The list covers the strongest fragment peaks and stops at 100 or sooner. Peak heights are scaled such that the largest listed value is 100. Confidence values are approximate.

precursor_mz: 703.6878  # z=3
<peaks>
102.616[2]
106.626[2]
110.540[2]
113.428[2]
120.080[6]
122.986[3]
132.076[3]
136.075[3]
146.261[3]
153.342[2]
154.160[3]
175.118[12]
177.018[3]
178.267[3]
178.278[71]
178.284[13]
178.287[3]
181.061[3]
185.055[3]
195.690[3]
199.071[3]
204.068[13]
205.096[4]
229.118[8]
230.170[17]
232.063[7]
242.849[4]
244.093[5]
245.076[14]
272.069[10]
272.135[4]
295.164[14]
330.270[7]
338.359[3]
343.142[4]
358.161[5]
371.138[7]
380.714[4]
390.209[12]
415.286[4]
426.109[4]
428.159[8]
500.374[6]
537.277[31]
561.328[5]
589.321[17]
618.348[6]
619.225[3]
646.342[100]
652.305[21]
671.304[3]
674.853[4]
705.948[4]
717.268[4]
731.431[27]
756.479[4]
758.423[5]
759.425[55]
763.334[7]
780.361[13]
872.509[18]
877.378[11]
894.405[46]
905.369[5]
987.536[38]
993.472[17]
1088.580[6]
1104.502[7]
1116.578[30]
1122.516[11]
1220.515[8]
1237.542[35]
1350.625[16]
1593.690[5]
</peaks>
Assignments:
- y1 +R, 175.118
- y3 +TN, 390.209
- y4 +F, 537.277
- y5 +D, 652.305
- y6 +Q, 780.361
- y7 +N, 894.405
- y8 +V, 993.472
- y9 +E, 1122.516
- y10 +D, 1237.542
- y11 +I, 1350.625
- b2 +(+229.16)-MK(+100.02), 589.321
- b2^2, 295.164
- b3 +G, 646.342
- b4 +L, 759.425
- b5 +I, 872.509
- b6 +D, 987.536
- b7 +E, 1116.578
- y2-NH3, 272.135
- y6-NH3, 763.334
- y7-NH3, 877.378
- y9-H2O, 1104.502
- y10-NH3, 1220.515
- a2, 561.328
- a3, 618.348
- a4, 731.431
- a7, 1088.580
- internal-ID, 229.118
- internal-QD, 244.093
- internal-DE, 245.076
- internal-IDE, 358.161
- F immonium, 120.080
- whole tag, 230.170
Candidate: (+229.16)-MK(+100.02)GLIDEVNQDFTNR - fairly high
PTMs: a TMT 6/10/11-plex tag on the N-terminus and succinylation on K2 | Elemental formula: C87[13C]4H146N23[15N]O31S | Calculated mass: 2108.0411 Da | Precursor error: +0.2 ppm | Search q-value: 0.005 | Precursor neutral mass: 2108.042 Da

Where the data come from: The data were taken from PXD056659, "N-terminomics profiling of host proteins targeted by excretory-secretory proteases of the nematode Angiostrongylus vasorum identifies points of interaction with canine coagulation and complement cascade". The study covers Canis lupus familiaris and Angiostrongylus vasorum. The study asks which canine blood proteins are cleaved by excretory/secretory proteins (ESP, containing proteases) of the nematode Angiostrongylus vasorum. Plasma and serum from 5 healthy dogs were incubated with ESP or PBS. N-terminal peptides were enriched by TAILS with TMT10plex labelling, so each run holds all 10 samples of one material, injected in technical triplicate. Sample conditions: material: plasma (citrate); health: healthy; tmt channels: Angiostrongylus vasorum ESP-treated and PBS control, 5 dogs each; extract: post-polymer N-terminal peptides (TAILS). Proteolysis: trypsin. The instrument was Orbitrap Fusion Lumos, and the fragmentation method was HCD.